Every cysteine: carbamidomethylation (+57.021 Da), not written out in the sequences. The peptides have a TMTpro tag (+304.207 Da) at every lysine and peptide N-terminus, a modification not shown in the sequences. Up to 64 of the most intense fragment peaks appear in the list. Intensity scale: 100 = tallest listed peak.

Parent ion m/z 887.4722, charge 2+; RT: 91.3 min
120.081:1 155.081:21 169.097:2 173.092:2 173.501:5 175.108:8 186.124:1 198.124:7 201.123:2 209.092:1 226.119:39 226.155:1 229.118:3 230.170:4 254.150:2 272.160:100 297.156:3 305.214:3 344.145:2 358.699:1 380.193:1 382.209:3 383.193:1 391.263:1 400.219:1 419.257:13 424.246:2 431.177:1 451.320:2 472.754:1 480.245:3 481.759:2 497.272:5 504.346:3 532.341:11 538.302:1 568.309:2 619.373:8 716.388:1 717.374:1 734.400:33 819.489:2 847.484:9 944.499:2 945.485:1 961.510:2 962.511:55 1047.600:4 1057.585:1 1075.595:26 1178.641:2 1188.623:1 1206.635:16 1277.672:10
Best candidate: NLSDIDLMAPQPGV (0.99)
Chemical formula: C71[13C]7H129N17[15N]2O25S | Error: -0.3 ppm | Explained intensity: 94% | Organism: Rattus norvegicus | Precursor neutral mass: 1772.930 Da | Order not fixed by the main ion series: G13-V14
Peaks accounted for:
mz,ion
272.160,y3
962.511,b6
226.119,PQ internal
734.400,b4
1075.595,b7
155.081,PG internal
1206.635,b8
419.257,b1
532.341,b2
1277.672,b9
847.484,b5
619.373,b3
175.108,y2
198.124,PQ-28 internal
497.272,y5
1047.600,a7
297.156,APQ internal
504.346,a2
480.245,y5-17
229.118,DI internal
382.209,y4-18
305.214,whole tag
1178.641,a8
944.499,b6-18
344.145,DID internal
568.309,y6
819.489,a5
201.123,LS internal
254.150,y3-18
169.097,AP internal
391.263,a1
1188.623,b8-18
945.485,b6-17
400.219,y4
1057.585,b7-18
717.374,b4-17
380.193,PQPG internal
431.177,SDID internal
383.193,y4-17
716.388,b4-18

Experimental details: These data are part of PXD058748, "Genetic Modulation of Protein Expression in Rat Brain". This one is from Rattus norvegicus. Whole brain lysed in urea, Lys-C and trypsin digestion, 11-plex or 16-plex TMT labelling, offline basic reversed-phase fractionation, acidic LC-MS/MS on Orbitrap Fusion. Experimental condition: material: whole brain. The sample was digested using trypsin. Which instrument and fragmentation? Orbitrap Fusion and HCD.